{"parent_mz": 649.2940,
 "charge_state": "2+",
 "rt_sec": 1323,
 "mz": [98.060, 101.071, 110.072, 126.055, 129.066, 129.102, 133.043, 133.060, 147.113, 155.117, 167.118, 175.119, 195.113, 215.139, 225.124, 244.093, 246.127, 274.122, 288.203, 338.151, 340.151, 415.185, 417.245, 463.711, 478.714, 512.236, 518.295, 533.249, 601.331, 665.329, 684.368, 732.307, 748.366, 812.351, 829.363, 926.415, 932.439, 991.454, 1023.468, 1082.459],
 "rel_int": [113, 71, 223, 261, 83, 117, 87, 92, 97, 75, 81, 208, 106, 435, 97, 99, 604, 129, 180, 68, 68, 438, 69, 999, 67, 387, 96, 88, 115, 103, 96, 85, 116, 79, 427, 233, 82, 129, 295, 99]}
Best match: EIDQM(ox)M(ox)TELR (95%)
Elemental formula: C51H88N14O21S2; Monoisotopic mass: 1296.5690 Da; Precursor error: +3.4 ppm; Bond coverage: 5 of 9; Precursor neutral mass: 1296.573 Da
Assigned peaks:
immonium Q 101.071
y1 175.119
a2 215.139
b2-H2O 225.124
y2 288.203
b3-H2O 340.151
y3 417.245
y4 518.295
y5-CH4SO 601.331
y5 665.329
y6-CH4SO 748.366
y8-CH4SO 991.454
Likely also present: C(cam)LPPPGPC(cam)EGGR, charge 2, m/z 648.79; its peaks: b2 274.122, y7 732.307, y8 829.363, y9 926.415, y10 1023.468

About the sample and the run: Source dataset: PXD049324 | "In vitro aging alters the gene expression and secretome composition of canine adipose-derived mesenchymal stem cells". The sample analysed here came from Canis lupus familiaris. The study asks how in vitro aging (serial passaging) of canine adipose-derived mesenchymal stem cells changes their gene expression and secretome. Conditioned serum-free medium was collected from cells of six donors at passages 3 and 6 and analysed by LC-MS/MS proteomics. 48 h serum-free DMEM conditioned medium; TCA/deoxycholate precipitation, DTT/IAA, trypsin digestion; EASY-nLC 1200 C18 2 h gradient; Q Exactive Plus DDA top-12. Sample details: strain: adipose-derived mesenchymal stem cells; material: secretome (conditioned culture medium); health: healthy donor; medium: serum-free DMEM low glucose, 48 h; extract: TCA/deoxycholate protein precipitation, trypsin digest. Enzymatic digestion was performed using trypsin. The instrument used was Q Exactive Plus.